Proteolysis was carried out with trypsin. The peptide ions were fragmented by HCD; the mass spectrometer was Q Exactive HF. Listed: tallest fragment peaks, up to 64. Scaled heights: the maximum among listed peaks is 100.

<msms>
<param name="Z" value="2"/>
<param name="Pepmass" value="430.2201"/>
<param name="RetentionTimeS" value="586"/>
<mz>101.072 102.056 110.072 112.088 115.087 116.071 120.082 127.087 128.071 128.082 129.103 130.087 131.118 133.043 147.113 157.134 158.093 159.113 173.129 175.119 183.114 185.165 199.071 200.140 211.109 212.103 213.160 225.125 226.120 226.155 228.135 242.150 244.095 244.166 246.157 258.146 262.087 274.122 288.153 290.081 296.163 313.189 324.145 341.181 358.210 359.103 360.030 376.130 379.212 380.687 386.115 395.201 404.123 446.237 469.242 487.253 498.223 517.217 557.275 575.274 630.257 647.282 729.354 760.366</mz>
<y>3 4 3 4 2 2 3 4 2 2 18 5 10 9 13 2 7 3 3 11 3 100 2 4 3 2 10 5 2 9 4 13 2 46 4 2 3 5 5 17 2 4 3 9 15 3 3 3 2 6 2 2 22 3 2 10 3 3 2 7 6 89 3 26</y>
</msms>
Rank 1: VIC[+57.0215]ENPK
Estimated confidence: very strong, 99%
Modifications: carbamidomethylation on C3 | Formula: C36H62N10O12S | Mass error: -1.5 ppm | Cleavages seen: 6 of 6 | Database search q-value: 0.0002 | Neutral mass: 858.426 Da | Residues whose order the peaks leave open: none
Identified fragments:
- E immonium, 102.056
- y1-H2O, 129.103
- y1-NH3, 130.087
- C(cam) immonium, 133.043
- y1, 147.113
- a2, 185.165
- int(NP), 212.103
- b2, 213.160
- y2-H2O, 226.155
- int(EN), 244.095
- y2, 244.166
- int(C[+57.0215]E-CO), 262.087
- int(IC[+57.0215]), 274.122
- int(C[+57.0215]E), 290.081
- y5^2, 324.145
- y3-NH3, 341.181
- y3, 358.210
- y6^2, 380.687
- int(C[+57.0215]EN-H2O), 386.115
- int(C[+57.0215]EN), 404.123
- y4-H2O, 469.242
- y4, 487.253
- y5-NH3, 630.257
- y5, 647.282
- y6, 760.366